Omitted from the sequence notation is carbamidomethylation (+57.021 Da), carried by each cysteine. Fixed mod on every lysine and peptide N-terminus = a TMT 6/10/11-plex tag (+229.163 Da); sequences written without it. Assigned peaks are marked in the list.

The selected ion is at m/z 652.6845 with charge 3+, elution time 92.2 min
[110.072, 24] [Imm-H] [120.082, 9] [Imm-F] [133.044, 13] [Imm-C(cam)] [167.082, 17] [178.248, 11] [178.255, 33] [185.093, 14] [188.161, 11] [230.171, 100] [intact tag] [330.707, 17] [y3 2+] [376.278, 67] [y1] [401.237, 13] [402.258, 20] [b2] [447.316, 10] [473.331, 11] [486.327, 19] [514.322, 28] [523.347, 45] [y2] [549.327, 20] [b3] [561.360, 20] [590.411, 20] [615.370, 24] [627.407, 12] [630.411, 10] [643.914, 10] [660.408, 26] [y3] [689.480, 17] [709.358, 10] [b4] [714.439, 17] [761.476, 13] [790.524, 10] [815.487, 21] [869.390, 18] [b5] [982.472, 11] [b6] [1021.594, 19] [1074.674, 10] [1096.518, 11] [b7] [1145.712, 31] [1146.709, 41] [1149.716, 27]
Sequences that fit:
* TAFCCLNSIHFK 0.99
Calculated mass: 1955.0163 Da
Precursor mass error: +7.8 ppm
Matched intensity: 45%
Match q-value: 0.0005
Residues whose order the peaks leave open: T1-A2, S8-I9

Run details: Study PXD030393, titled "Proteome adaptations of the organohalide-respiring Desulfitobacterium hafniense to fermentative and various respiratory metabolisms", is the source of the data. Sample from Desulfitobacterium hafniense DCB-2. The proteins had been digested by trypsin. The peptide ions were fragmented by HCD; the mass spectrometer was Orbitrap Fusion Lumos.